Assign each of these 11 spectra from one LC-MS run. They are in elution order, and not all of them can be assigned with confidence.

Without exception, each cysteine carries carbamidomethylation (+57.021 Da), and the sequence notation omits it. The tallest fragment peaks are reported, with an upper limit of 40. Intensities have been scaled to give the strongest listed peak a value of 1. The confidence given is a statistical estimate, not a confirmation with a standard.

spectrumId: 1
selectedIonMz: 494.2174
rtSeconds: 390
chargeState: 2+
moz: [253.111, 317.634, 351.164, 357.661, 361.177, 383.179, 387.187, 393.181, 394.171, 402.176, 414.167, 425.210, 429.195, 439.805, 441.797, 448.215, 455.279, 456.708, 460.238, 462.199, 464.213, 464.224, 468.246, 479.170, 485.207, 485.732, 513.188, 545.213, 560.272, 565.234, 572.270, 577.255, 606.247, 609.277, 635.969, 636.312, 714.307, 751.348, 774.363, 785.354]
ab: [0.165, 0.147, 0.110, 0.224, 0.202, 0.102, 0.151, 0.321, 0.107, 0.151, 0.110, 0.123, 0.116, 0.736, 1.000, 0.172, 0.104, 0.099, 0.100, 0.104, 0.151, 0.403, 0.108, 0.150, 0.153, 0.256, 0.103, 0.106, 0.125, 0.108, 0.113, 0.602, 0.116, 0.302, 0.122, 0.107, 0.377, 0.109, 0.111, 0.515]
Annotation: y3 +DAR = 361.177 | y4 +S = 448.215 | y5 +E = 577.255 | y6 +H = 714.307 | y6(2+) = 357.661 | y7 +A = 785.354 | y7(2+) = 393.181 | prec-H2O(2+) = 485.207
Candidate: MAAHESDAR
Conf.: very high, 99%
Theoretical neutral mass: 986.4240 Da | Explained intensity: 30% | Backbone bonds with an ion: 5 of 8 | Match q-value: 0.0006 | Stretches of unproven order: M1-A2, D7-R9

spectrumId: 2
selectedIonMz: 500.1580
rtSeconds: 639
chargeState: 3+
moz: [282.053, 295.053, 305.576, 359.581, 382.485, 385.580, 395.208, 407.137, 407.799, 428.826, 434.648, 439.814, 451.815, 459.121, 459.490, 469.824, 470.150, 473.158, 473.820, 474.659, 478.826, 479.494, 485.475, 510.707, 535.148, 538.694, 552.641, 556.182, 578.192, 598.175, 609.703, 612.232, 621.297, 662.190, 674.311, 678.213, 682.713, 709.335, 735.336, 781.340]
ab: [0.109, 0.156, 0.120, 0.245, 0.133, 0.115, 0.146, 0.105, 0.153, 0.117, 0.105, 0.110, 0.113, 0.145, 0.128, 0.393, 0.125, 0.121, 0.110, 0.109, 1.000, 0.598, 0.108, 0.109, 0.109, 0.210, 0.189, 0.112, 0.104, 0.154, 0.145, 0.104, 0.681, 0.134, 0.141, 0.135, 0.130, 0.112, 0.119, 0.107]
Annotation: y3 +GYR = 395.208 | y5 +PE = 621.297 | y6 +C = 781.340 | y7(2+) +E(ca) = 474.659 | y8(2+) +Q = 538.694 | y9-H2O(2+) = 609.703
Candidate: M(ox)DCQECPEGYR and a calcium ion in place of two protons (+37.947 Da), position not fixed by the fragments
Conf.: high, 90%

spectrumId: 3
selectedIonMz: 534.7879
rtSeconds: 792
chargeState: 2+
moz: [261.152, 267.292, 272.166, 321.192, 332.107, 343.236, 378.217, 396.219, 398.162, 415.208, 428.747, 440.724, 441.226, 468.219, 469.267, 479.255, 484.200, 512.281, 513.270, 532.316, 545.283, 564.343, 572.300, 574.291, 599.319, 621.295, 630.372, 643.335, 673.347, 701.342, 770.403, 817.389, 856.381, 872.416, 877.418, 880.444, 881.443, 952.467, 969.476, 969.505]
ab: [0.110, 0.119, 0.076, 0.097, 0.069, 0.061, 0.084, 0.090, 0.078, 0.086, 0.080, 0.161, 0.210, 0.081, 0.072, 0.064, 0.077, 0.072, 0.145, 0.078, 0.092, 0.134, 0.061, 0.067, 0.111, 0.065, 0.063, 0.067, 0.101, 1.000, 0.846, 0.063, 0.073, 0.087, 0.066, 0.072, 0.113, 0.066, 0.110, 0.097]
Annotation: y2 +NK = 261.152 | y5 +IT(-h2o)D = 572.300 | y6 +T = 673.347 | y7 +P = 770.403 | y9 +AQ = 969.505 | b4 = 396.219 | y8-H2O = 880.444 | y8-NH3 = 881.443 | y8-H2O(2+) = 440.724 | y8-NH3(2+) = 441.226 | y9-NH3 = 952.467 | b4-H2O = 378.217 | b5-H2O = 479.255
Candidate: VAQPTIT(-h2o)DNK
Conf.: low, 45%
Other contenders: VAQPTITD(-h2o)NK (very low, 35%)
Positional isomers that this scan does not fully resolve.

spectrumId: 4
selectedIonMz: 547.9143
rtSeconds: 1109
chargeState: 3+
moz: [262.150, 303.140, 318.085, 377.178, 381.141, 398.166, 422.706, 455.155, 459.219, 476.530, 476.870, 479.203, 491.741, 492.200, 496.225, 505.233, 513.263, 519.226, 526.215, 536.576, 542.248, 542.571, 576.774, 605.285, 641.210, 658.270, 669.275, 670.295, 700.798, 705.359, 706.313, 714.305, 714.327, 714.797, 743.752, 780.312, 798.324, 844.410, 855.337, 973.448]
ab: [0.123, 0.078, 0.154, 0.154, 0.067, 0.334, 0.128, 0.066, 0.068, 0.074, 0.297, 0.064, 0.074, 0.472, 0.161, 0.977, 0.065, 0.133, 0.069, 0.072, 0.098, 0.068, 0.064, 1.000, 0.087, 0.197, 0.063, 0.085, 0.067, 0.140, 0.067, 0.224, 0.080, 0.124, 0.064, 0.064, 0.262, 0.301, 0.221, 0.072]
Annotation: y2 +SR = 262.150 | y3 +D = 377.178 | y4 +D = 492.200 | y5 +L = 605.285 | y5(2+) = 303.140 | y8 +GT(-h2o)V = 844.410 | y8(2+) = 422.706 | y9 +E = 973.448 | y13(2+) = 714.305 | b6 = 669.275 | b7 +E = 798.324 | b8 +G = 855.337 | b10(2+) +T(-h2o)V = 519.226 | b7-H2O = 780.312 | prec-NH3(3+) = 542.248
Candidate: TLHSDDEGT(-h2o)VLDDSR
Conf.: high, 85%
Theoretical neutral mass: 1640.7278 Da | Explained intensity: 49% | Backbone bonds with an ion: 8 of 14 | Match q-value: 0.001 | Stretches of unproven order: T1-L2, H3-D6, T9-V10, S14-R15

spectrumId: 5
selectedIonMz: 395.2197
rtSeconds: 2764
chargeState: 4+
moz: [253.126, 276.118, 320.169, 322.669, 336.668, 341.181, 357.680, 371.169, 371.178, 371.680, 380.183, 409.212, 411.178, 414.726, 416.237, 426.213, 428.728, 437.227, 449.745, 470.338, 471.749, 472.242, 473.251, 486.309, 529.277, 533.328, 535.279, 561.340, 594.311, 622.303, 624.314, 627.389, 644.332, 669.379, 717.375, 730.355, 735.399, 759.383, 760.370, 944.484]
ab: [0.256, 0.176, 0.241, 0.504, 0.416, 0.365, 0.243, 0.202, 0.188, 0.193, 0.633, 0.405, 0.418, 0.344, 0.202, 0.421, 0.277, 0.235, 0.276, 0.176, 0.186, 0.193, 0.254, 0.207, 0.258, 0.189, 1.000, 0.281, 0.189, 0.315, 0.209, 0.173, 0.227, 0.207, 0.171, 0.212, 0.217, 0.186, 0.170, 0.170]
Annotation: y2 +PH = 253.126 | y4 +GV = 409.212 | b4 = 535.279 | b5(2+) +H = 336.668 | b6(2+) +S = 380.183 | b8(2+) +LA = 472.242 | b6-H2O(2+) = 371.178
Candidate: HHFLHSLALLGVPH
Conf.: low, 55%

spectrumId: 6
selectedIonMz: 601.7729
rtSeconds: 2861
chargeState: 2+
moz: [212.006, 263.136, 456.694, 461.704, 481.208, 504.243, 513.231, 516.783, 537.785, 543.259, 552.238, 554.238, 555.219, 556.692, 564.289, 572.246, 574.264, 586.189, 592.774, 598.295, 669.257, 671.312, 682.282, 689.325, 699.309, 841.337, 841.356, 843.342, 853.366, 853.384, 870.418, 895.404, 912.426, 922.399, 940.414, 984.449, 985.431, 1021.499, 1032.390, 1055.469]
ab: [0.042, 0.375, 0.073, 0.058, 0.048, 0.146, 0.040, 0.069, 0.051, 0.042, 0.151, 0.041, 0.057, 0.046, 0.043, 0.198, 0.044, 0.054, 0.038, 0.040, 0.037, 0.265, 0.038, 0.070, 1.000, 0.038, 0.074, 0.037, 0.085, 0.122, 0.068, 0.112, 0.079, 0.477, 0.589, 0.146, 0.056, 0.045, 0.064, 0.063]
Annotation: y2 +PF = 263.136 | y5 +PGS = 504.243 | y9 = 984.449 | y10 +A = 1055.469 | b6 = 699.309 | b8 +PG = 853.384 | b9 +S = 940.414 | b9-H2O = 922.399 | b9-H2O(2+) = 461.704 | a6 = 671.312 | a9 = 912.426 | prec-H2O(2+) = 592.774
Candidate: FADEHVPGSPF
Conf.: very high, 99%
Theoretical neutral mass: 1201.5404 Da | Explained intensity: 66% | Backbone bonds with an ion: 5 of 10 | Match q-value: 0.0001 | Stretches of unproven order: D3-V6, P7-G8, P10-F11

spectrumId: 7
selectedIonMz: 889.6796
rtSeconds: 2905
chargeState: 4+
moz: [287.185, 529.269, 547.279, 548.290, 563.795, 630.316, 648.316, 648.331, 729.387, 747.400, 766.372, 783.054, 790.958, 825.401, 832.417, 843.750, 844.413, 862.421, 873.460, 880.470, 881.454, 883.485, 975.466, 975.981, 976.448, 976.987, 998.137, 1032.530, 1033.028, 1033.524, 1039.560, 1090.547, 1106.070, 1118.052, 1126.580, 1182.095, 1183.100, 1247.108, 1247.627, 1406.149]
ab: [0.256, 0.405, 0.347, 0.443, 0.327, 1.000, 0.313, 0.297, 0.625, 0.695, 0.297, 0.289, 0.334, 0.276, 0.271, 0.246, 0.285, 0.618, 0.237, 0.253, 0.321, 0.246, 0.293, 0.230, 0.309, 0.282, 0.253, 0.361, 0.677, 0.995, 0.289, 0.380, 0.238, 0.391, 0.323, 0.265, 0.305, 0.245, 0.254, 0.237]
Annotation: y5 = 547.279 | y6 +T = 648.331 | y7 +V = 747.400 | y8 +D = 862.421 | b10 = 1039.560 | b11 +S = 1126.580 | b11(2+) = 563.795 | b18(2+) = 975.981 | b19(2+) +L = 1032.530 | b22(2+) +GGG = 1118.052 | b23(2+) +Q = 1182.095 | y5-H2O = 529.269 | y6-H2O = 630.316 | y7-H2O = 729.387 | y8-H2O = 844.413 | y9-H2O = 975.466 | y9-NH3 = 976.448 | b7-H2O = 766.372 | b19(2+)+i = 1033.028 | b19(2+)+2i = 1033.524
Candidate: TERPVNSAALSPNYDHVVLGGGQEAMDVTT(-h2o)TSTR
Conf.: very low, 10%
Other contenders: TERPVNSAALSPNYDHVVLGGGQEAMDVTTT(-h2o)STR (very low, 10%); TERPVNSAALSPNYDHVVLGGGQEAMDVTTTST(-h2o)R (very low, 10%); TERPVNSAALSPNYDHVVLGGGQEAMDVTTTS(-h2o)TR (very low, 5%)
Positional isomers that this scan does not fully resolve.

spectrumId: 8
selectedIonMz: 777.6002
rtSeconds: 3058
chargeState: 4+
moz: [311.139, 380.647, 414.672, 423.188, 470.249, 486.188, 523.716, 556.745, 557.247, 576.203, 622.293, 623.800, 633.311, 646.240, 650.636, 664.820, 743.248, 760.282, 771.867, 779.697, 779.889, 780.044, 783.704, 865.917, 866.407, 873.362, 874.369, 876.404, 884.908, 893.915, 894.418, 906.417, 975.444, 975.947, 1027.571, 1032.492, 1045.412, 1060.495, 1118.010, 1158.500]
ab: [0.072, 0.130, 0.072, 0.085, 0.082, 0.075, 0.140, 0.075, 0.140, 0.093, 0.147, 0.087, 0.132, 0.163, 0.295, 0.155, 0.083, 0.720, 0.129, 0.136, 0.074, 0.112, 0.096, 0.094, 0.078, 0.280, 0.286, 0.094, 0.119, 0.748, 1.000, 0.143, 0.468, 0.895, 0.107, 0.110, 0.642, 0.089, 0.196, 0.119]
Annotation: y3 +HWK = 470.249 | y4 +Y = 633.311 | y6 +SW = 906.417 | y15(2+) = 893.915 | y16(2+) +Y = 975.444 | y16(3+) = 650.636 | y18(2+) +GL = 1060.495 | y19(2+) +N(deam) = 1118.010 | b5 = 646.240 | b6 +N = 760.282 | b6(2+) = 380.647 | b7 +L = 873.362 | b9 +N(deam)G = 1045.412 | b10 +L = 1158.500 | y15-H2O(2+) = 884.908 | b6-NH3 = 743.248 | b8-NH3(2+) = 486.188 | b7+i = 874.369 | y15(2+)+i = 894.418 | y16(2+)+i = 975.947
Candidate: NCHYANLN(deam)GLYGSTVDHQGVSWYHWK
Conf.: moderate, 75%
Other contenders: NCHYANLNGLYGSTVDHQ(deam)GVSWYHWK (very low, 10%)
Positional isomers that this scan does not fully resolve.

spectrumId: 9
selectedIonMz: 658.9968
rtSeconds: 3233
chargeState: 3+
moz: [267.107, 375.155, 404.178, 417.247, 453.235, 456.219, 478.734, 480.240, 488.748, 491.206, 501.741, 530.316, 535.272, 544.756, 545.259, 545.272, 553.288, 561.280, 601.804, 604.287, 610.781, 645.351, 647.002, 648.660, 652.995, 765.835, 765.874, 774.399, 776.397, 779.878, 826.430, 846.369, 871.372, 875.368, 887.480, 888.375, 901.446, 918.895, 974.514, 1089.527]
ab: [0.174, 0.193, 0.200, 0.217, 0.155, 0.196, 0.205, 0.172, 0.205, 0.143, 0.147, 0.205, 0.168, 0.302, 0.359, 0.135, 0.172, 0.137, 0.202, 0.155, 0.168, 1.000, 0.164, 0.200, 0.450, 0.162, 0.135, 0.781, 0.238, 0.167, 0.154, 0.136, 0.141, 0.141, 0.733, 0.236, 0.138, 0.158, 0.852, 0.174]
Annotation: y3 +IER = 417.247 | y5 +DL = 645.351 | y6 +E = 774.399 | y7 +L = 887.480 | y8 +S = 974.514 | b9(2+) = 544.756 | b13(2+) = 779.878 | b7-NH3 = 871.372 | prec-H2O(3+) = 652.995 | b9(2+)+i = 545.259
Candidate: KEEKEDEISLEDLIER
Conf.: high, 90%
Theoretical neutral mass: 1973.9793 Da | Explained intensity: 49% | Backbone bonds with an ion: 5 of 15 | Stretches of unproven order: K1-I8, D12-L13, I14-R16

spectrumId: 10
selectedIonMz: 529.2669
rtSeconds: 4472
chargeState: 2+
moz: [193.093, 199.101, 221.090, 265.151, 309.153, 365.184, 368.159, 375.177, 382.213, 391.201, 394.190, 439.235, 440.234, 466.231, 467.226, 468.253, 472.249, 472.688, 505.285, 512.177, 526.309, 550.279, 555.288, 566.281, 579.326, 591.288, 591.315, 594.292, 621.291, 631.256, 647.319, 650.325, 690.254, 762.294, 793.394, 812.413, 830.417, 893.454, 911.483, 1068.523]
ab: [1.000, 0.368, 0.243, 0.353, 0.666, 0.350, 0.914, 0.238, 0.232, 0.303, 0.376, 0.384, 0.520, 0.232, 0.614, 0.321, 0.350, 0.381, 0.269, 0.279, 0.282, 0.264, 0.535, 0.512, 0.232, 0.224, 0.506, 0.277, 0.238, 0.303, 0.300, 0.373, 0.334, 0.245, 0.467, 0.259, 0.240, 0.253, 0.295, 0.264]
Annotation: y2 +VF = 265.151 | y5 +QPT = 591.315 | b2 +GY = 221.090 | b3 +F = 368.159 | b4 +V = 467.226 | b7 +QPT = 793.394 | a2 = 193.093 | a4 = 439.235
Candidate: GYFVQPTVF
Conf.: high, 90%
Theoretical neutral mass: 1056.5280 Da | Explained intensity: 30% | Backbone bonds with an ion: 4 of 8 | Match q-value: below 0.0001 | Stretches of unproven order: G1-Y2, Q5-T7, V8-F9

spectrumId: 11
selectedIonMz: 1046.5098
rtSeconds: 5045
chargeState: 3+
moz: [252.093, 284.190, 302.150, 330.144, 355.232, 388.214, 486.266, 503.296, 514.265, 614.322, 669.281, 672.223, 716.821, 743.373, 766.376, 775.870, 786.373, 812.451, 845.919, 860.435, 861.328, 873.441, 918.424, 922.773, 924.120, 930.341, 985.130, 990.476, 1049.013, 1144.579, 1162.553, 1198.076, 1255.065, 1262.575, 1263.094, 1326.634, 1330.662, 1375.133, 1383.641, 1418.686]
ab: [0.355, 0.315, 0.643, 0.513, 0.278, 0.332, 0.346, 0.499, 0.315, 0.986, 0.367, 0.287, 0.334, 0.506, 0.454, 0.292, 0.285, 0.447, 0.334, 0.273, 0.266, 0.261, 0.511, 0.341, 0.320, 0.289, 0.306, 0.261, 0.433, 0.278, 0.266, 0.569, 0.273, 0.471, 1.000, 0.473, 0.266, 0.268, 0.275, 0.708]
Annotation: y7 = 812.451 | y9(2+) +TN = 514.265 | y12 +FED = 1418.686 | y13(2+) +L = 766.376 | y20(2+) = 1162.553 | y21(2+) +A = 1198.076 | y22(2+) +E = 1262.575 | y23(2+) +Q = 1326.634 | b3 +AVM = 302.150 | b5 +AL = 486.266 | b6 +Q = 614.322 | b7 +E = 743.373 | y14-NH3(2+) = 786.373
Candidate: AVMALQEACEAYLVGLFEDTNLCAIHAK
Conf.: high, 90%
Theoretical neutral mass: 3136.5032 Da | Explained intensity: 40% | Backbone bonds with an ion: 9 of 27 | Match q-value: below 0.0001 | Stretches of unproven order: A1-M3, A4-L5, C9-G15, F17-D19, T20-N21, L22-K28

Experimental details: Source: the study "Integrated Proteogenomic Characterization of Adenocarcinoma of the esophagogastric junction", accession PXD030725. Sample organism: Homo sapiens. The sample: material: esophagogastric junction tissue. Digestion was done with trypsin. The peptides were measured on autoflex.